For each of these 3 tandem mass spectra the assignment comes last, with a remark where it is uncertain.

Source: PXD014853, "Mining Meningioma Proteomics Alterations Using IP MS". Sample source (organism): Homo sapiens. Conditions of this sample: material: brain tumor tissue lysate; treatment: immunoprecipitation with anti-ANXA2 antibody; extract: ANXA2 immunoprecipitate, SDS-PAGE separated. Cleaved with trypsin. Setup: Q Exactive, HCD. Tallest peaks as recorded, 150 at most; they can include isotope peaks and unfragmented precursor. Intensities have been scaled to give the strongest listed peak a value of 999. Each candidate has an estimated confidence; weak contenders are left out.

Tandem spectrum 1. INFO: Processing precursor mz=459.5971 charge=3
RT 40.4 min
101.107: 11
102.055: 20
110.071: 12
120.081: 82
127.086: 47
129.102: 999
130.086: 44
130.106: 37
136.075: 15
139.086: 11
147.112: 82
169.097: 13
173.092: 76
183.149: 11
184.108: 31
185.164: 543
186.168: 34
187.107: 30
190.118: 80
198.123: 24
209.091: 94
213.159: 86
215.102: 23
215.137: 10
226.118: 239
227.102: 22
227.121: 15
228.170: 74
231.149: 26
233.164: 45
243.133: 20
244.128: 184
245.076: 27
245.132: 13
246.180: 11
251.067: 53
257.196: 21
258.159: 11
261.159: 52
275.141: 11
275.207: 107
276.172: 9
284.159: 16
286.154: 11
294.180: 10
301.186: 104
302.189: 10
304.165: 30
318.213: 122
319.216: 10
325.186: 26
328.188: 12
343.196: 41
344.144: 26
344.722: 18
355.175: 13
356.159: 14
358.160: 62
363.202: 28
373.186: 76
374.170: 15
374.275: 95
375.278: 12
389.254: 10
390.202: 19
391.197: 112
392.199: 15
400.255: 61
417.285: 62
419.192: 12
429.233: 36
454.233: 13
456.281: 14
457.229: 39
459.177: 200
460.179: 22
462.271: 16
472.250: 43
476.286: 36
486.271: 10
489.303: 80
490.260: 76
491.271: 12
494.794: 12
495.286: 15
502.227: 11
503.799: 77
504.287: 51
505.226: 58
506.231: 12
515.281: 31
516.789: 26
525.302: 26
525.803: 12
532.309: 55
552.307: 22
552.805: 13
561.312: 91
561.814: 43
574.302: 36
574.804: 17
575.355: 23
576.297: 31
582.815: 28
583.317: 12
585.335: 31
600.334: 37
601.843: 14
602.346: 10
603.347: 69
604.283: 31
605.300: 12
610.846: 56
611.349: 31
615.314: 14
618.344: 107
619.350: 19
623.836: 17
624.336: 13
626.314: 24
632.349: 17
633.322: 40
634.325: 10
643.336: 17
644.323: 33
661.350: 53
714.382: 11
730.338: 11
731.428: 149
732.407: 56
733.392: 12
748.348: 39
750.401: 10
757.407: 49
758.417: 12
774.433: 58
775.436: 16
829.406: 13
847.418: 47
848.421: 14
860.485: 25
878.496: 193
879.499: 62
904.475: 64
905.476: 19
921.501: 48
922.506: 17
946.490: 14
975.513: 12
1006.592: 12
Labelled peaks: 147.112 (y1), 318.213 (y2), 417.285 (y3), 532.309 (y4), 661.350 (y5), 774.433 (y6), 921.501 (y7), 525.302 (y8++), 582.815 (y9++), 632.349 (y10++), 213.159 (b2), 328.188 (b3), 456.281 (b4), 603.347 (b5), 129.102 (y1-H2O), 130.086 (y1-NH3), 301.186 (y2-NH3), 400.255 (y3-NH3), 515.281 (y4-NH3), 643.336 (y5-H2O), 644.323 (y5-NH3), 757.407 (y6-NH3), 904.475 (y7-NH3), 516.789 (y8-NH3++), 574.302 (y9-NH3++), 623.836 (y10-NH3++), 585.335 (b5-H2O), 185.164 (a2), 575.355 (a5), 343.196 (internal VDK), 344.144 (internal EDV), 358.160 (internal LED), 389.254 (internal KFL), 390.202 (internal FLE), 391.197 (internal DKF), 457.229 (internal LEDV), 505.226 (internal FLED), 101.107 (imm(K)), 102.055 (imm(E)), 120.081 (imm(F)), 130.106 (y1-H2O iso1), 186.168 (a2 iso1), 302.189 (y2-NH3 iso1), 319.216 (y2 iso1), 392.199 (internal DKF iso1), 506.231 (internal FLED iso1), 525.803 (y8++ iso1), 574.804 (y9-NH3++ iso1), 583.317 (y9++ iso1), 624.336 (y10-NH3++ iso1), 758.417 (y6-NH3 iso1), 775.436 (y6 iso1), 905.476 (y7-NH3 iso1), 922.506 (y7 iso1)
First choice: LVDKFLEDVK(carb)K
ID confidence: probable
Could also be: none
Molecular formula: C63H105N15O19
Cleavages seen: 10 of 10
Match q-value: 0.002

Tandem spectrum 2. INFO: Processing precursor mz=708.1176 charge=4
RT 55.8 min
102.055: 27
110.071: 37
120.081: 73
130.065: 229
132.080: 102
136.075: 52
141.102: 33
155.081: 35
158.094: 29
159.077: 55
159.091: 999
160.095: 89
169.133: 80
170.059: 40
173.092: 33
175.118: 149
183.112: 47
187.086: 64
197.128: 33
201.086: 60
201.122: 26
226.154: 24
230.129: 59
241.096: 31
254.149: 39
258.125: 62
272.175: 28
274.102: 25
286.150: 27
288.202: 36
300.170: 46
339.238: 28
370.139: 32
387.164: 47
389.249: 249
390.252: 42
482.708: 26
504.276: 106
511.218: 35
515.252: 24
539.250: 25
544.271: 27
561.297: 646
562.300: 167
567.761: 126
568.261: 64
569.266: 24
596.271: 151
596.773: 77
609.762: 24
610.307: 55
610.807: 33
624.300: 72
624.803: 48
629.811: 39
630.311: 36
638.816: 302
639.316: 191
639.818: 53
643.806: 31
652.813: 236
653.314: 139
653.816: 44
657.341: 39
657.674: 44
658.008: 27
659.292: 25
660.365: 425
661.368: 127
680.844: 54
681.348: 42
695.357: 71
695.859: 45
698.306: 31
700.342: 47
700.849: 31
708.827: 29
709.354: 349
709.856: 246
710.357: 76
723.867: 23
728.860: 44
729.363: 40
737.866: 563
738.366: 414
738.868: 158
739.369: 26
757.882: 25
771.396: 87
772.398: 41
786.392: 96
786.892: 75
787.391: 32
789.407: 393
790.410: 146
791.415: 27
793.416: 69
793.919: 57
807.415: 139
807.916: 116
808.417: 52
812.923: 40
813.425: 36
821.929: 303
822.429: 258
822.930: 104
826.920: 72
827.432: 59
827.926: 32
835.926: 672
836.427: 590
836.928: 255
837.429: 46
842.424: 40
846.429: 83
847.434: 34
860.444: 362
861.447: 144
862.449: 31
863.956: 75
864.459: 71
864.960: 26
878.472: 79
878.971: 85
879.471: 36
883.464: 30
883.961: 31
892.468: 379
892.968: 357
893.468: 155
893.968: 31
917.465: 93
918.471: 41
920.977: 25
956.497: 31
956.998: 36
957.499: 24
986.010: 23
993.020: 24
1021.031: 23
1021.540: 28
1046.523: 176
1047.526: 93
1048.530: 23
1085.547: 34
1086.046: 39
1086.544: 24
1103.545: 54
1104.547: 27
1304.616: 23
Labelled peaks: 175.118 (y1), 288.202 (y2), 389.249 (y3), 504.276 (y4), 561.297 (y5), 660.365 (y6), 789.407 (y7), 860.444 (y8), 1046.523 (y9), 286.150 (b2), 698.306 (b6), 511.218 (b8++), 567.761 (b9++), 596.271 (b10++), 1304.616 (b11), 652.813 (b11++), 737.866 (b13++), 786.392 (b14++), 835.926 (b15++), 892.468 (b16++), 657.341 (b17+++), 1021.031 (b18++), 1085.547 (b19++), 158.094 (y1-NH3), 544.271 (y5-NH3), 771.396 (y7-H2O), 515.252 (y9-NH3++), 643.806 (b11-H2O++), 728.860 (b13-H2O++), 826.920 (b15-H2O++), 883.464 (b16-H2O++), 102.055 (a1), 155.081 (internal GP), 169.133 (internal PV-CO), 173.092 (internal AE-CO), 197.128 (internal PV), 201.086 (internal AE), 230.129 (internal WA-CO), 254.149 (internal GPV), 258.125 (internal WA), 272.175 (internal IW-CO), 274.102 (internal GDT), 300.170 (internal IW), 387.164 (internal WAE), 110.071 (imm(H)), 159.091 (imm(W)), 160.095 (imm(W) iso1), 390.252 (y3 iso1), 562.300 (y5 iso1), 568.261 (b9++ iso1), 596.773 (b10++ iso1), 653.314 (b11++ iso1), 653.816 (b11++ iso2), 657.674 (b17+++ iso1), 658.008 (b17+++ iso2), 661.368 (y6 iso1), 729.363 (b13-H2O++ iso1), 738.366 (b13++ iso1), 738.868 (b13++ iso2), 739.369 (b13++ iso3), 772.398 (y7-H2O iso1), 786.892 (b14++ iso1), 787.391 (b14++ iso2), 790.410 (y7 iso1), 791.415 (y7 iso2), 836.427 (b15++ iso1), 836.928 (b15++ iso2), 837.429 (b15++ iso3), 861.447 (y8 iso1), 862.449 (y8 iso2), 883.961 (b16-H2O++ iso1), 892.968 (b16++ iso1), 893.468 (b16++ iso2), 893.968 (b16++ iso3), 1021.540 (b18++ iso1), 1047.526 (y9 iso1), 1048.530 (y9 iso2), 1086.046 (b19++ iso1), 1086.544 (b19++ iso2)
First choice: ERGPEEEH(cam)LGILGPVIWAEVGDTIR
ID confidence: possible
Could also be: ERGPEEE(cam)HLGILGPVIWAEVGDTIR (unlikely)
The site of the modification is ambiguous.

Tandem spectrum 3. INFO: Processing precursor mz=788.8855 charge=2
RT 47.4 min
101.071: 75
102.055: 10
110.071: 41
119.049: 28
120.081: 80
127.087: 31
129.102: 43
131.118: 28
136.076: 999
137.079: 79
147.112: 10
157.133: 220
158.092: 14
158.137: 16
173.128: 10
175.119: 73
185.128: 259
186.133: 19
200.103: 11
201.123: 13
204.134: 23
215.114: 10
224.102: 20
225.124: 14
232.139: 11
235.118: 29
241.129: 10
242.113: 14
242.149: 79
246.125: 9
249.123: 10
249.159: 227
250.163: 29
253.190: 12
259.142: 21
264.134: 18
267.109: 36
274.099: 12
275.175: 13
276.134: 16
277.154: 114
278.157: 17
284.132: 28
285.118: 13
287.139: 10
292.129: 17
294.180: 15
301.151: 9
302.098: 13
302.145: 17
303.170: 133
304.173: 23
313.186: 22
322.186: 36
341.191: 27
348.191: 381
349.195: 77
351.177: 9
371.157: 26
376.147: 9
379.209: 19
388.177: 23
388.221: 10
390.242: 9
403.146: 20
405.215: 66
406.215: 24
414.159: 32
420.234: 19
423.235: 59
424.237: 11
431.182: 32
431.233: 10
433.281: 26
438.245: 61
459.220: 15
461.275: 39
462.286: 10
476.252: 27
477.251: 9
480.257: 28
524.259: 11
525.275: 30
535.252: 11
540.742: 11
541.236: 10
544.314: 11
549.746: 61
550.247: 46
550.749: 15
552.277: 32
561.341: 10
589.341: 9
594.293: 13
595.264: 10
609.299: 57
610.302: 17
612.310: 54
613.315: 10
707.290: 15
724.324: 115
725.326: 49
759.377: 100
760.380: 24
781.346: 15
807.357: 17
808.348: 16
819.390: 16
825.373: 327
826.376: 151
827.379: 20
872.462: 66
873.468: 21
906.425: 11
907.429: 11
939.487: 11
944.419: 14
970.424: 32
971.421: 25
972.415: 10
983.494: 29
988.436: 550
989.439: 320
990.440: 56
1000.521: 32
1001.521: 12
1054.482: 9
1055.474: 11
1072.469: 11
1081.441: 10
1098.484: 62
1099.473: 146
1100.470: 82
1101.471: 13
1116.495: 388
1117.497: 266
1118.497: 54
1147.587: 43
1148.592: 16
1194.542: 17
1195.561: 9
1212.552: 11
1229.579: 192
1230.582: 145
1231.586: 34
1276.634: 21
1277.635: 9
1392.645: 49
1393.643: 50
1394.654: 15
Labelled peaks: 175.119 (y1), 322.186 (y2), 423.235 (y3), 552.277 (y4), 724.324 (y5), 825.373 (y6), 988.436 (y7), 1116.495 (y8), 1229.579 (y9), 1392.645 (y10), 185.128 (b2), 348.191 (b3), 461.275 (b4), 158.092 (y1-NH3), 535.252 (y4-NH3), 807.357 (y6-H2O), 808.348 (y6-NH3), 970.424 (y7-H2O), 1098.484 (y8-H2O), 1099.473 (y8-NH3), 549.746 (y8-H2O++), 1212.552 (y9-NH3), 157.133 (a2), 433.281 (a4), 242.149 (internal LQ), 249.123 (internal TF), 249.159 (internal LY-CO), 264.134 (internal QY-CO), 277.154 (internal LY), 292.129 (internal QY), 302.098 (internal D(cam)E), 403.146 (internal TD(cam)E), 405.215 (internal YLQ), 101.071 (imm(Q)), 102.055 (imm(E)), 120.081 (imm(F)), 136.076 (imm(Y)), 137.079 (imm(Y) iso1), 158.137 (a2 iso1), 186.133 (b2 iso1), 250.163 (internal LY-CO iso1), 278.157 (internal LY iso1), 349.195 (b3 iso1), 406.215 (internal YLQ iso1), 424.237 (y3 iso1), 550.247 (y8-H2O++ iso1), 550.749 (y8-H2O++ iso2), 725.326 (y5 iso1), 826.376 (y6 iso1), 827.379 (y6 iso2), 971.421 (y7-H2O iso1), 989.439 (y7 iso1), 990.440 (y7 iso2), 1100.470 (y8-NH3 iso1), 1101.471 (y8-NH3 iso2), 1117.497 (y8 iso1), 1118.497 (y8 iso2), 1230.582 (y9 iso1), 1231.586 (y9 iso2), 1393.643 (y10 iso1), 1394.654 (y10 iso2)
First choice: ALYLQYTD(cam)ETFR
ID confidence: possible
Could also be: ALYLQYTDE(cam)TFR (unlikely)
The site of the modification is ambiguous.